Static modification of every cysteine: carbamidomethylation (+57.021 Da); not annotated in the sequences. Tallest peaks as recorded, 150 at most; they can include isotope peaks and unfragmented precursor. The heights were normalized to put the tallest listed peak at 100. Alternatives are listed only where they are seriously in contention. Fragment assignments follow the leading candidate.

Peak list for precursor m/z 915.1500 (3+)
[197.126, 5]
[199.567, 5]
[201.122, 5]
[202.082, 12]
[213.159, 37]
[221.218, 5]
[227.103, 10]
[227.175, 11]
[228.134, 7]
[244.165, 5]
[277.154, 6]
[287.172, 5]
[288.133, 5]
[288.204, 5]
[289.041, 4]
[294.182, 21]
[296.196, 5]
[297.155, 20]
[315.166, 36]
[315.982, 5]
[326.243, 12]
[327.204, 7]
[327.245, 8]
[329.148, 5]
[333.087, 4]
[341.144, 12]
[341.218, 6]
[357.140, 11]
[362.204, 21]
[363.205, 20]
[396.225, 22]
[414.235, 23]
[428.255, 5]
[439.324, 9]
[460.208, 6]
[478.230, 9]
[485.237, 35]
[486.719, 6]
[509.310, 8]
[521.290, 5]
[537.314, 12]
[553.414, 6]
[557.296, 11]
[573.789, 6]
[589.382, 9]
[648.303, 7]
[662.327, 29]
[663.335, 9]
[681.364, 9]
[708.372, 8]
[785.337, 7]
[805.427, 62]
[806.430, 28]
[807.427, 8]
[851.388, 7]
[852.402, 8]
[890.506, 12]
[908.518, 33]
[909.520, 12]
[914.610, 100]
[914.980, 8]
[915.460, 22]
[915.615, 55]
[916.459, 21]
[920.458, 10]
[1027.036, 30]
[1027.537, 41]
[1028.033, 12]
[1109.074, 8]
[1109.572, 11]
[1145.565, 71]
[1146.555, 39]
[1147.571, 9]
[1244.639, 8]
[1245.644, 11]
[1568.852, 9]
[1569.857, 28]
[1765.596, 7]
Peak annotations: y10 at 1145.565, y7 at 805.427, y19^2+ M+1 at 1027.537, b2 at 213.159, NSL internal at 315.166, PDGSK internal at 485.237, y19^2+ at 1027.036, y14 M+1 at 1569.857, y7 M+1 at 806.430, b4 at 414.235, b4-H2O at 396.225, y2 at 294.182, y5-H2O^2+ at 297.155, y19^2+ M+2 at 1028.033, NS internal at 202.082, PEN internal at 341.144, y11 M+1 at 1245.644, PDGS internal at 357.140, PE internal at 227.103, NSLY internal at 478.230, y14 at 1568.852, y11 at 1244.639, y6 at 708.372, y7 M+2 at 807.427, b5-H2O at 509.310, b3 at 327.204, y2-NH3 at 277.154, SL internal at 201.122, y3^2+ at 197.126
Assignment: LVNSLYPDGSKPVKVPENPPSMVFK as its M+1 isotope (strong, 85%); or LVNSLYPDGSKPVKVPEN(+0.98)PPSMVFK (very weak, 5%)
Either deamidation, or the instrument picked a heavier isotope.
PTMs: none
Molecular formula: C126H200N30O36S
Calculated mass: 2741.4462 Da
Explained intensity: 48%
Protein's organism: Homo sapiens
Order not shown by the fragments: L1-V2, L5-Y6, P7-K11, P12-K14, P16-N18, P20-M22, F24-K25

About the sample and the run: Taxon: Homo sapiens. Sample details: material: lung tissue; clinical group: adjacent non-tumor lung; method: label-free LC-MS/MS, Q Exactive, basic reversed-phase fractionation; fraction: bRPLC fraction 12. Proteolytic enzyme: trypsin. Peptides were fragmented with HCD.